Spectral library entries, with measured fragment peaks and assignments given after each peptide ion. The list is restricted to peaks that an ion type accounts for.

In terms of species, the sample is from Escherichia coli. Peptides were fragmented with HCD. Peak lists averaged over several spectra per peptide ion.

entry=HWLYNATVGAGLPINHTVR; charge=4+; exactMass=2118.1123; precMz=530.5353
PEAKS
159.0918 (1570) "immonium W"
173.1285 (1776) "int. TV-CO"
175.1190 (2013) "y1"
183.1128 (541) "int. TV-H2O"
201.1233 (1102) "int. TV"
296.1508 (945) "a2"
299.1712 (892) "int. GAGL"
324.1454 (2384) "b2"
375.2351 (1036) "y3"
418.7405 (2615) "y7(2+)"
419.2149 (811) "b3-H2O"
437.2292 (1678) "b3"
512.2959 (926) "y4"
567.8223 (555) "y11(2+)"
600.2929 (1548) "b4"
626.3371 (2236) "y5"
714.3362 (2201) "b5"
739.4214 (917) "y6"
785.3729 (1488) "b6"
819.4447 (680) "y7-NH3"
836.4738 (10000) "y7"
868.4098 (1580) "b7-H2O"
886.4190 (610) "b7"
Confidence: 99%